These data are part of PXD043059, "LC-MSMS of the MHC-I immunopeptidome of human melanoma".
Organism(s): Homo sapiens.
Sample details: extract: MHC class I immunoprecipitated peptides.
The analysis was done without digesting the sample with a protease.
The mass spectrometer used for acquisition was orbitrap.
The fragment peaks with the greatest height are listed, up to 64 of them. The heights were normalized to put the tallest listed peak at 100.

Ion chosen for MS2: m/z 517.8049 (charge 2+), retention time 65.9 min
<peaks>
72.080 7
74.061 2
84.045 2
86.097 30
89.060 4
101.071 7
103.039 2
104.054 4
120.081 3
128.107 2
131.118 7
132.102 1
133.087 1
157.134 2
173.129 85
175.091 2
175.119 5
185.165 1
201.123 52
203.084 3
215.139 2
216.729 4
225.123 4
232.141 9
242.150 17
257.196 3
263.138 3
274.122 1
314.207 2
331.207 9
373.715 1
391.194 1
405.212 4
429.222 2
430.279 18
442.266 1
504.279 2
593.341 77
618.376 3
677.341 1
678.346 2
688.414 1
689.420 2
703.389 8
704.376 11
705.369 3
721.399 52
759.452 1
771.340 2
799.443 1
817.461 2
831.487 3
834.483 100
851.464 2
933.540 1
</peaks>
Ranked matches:
#1 TVLQYVVGR, probability 99%
Molecular formula: C47H79N13O13
Precursor mass error: +3.1 ppm
Share of listed intensity explained: 86%
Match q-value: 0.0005
Organism: Homo sapiens
Order not shown by the fragments: T1-V2
Marked peaks: 72.080 (V immonium), 74.061 (a1+), 84.045 (Q-NH3 immonium), 86.097 (L/I immonium), 101.071 (Q immonium), 173.129 (a2+), 175.119 (y1+), 201.123 (b2+), 232.141 (y2+), 242.150 (internal LQ), 263.138 (internal YV), 314.207 (b3+), 331.207 (y3+), 405.212 (internal LQY), 430.279 (y4+), 442.266 (b4+), 504.279 (internal VLQY), 593.341 (y5+), 704.376 (y6-NH3+), 721.399 (y6+), 817.461 (y7-NH3+), 834.483 (y7+)